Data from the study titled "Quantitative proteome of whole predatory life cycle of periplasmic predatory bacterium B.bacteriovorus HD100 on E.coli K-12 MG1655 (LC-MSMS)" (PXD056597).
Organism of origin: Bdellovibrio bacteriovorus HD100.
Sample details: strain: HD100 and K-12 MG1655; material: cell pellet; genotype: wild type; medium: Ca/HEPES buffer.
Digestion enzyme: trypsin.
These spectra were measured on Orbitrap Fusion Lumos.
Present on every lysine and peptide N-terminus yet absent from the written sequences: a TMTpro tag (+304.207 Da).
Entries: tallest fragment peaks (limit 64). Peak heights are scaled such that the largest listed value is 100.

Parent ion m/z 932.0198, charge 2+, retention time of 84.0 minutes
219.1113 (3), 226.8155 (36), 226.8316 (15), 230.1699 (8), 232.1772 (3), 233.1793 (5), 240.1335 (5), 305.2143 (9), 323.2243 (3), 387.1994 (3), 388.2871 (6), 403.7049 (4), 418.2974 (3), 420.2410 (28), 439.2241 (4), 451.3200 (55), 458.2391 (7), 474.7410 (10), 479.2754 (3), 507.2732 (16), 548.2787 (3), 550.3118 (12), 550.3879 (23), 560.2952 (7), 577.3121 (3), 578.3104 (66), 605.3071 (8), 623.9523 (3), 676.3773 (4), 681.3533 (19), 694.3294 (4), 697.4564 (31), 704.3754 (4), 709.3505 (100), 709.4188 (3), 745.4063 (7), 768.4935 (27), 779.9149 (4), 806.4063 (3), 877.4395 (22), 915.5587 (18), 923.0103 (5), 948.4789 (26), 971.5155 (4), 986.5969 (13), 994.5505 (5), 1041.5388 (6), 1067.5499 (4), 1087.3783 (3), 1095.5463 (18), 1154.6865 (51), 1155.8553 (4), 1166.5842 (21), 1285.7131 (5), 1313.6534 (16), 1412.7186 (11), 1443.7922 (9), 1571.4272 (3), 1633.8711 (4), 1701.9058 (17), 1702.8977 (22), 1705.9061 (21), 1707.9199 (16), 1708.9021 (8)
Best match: DSAMPAAFAFVK
Probability correct: 99%
Competing matches: none
Theoretical neutral mass: 1862.0257 Da
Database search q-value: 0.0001
Protein: Transporter (Bd3770, Q6MGZ4)
Taxon: Bdellovibrio bacteriovorus
Peak assignments:
219.1113 3 int AF
226.8155 36 ?
226.8316 15 ?
230.1699 8 ?
232.1772 3 ?
233.1793 5 ?
240.1335 5 int PAA
305.2143 9 tag ion
323.2243 3 ?
387.1994 3 int PAAF
388.2871 6 ?
403.7049 4 ?
418.2974 3 ?
420.2410 28 b1
439.2241 4 ?
451.3200 55 y1
458.2391 7 int PAAFA
474.7410 10 ?
479.2754 3 a2
507.2732 16 b2
548.2787 3 ?
550.3118 12 a3
550.3879 23 y2
560.2952 7 b3-H2O
577.3121 3 ?
578.3104 66 b3
605.3071 8 int PAAFAF
623.9523 3 ?
676.3773 4 ?
681.3533 19 a4
694.3294 4 ?
697.4564 31 y3
704.3754 4 ?
709.3505 100 b4
709.4188 3 ?
745.4063 7 ?
768.4935 27 y4
779.9149 4 ?
806.4063 3 b5
877.4395 22 b6
915.5587 18 y5
923.0103 5 precursor-H2O++
948.4789 26 b7
971.5155 4 ?
986.5969 13 y6
994.5505 5 ?
1041.5388 6 ?
1067.5499 4 a8
1087.3783 3 ?
1095.5463 18 b8
1154.6865 51 y8
1155.8553 4 ?
1166.5842 21 b9
1285.7131 5 ?
1313.6534 16 b10
1412.7186 11 b11
1443.7922 9 y11
1571.4272 3 ?
1633.8711 4 ?
1701.9058 17 ?
1702.8977 22 ?
1705.9061 21 ?
1707.9199 16 ?
1708.9021 8 ?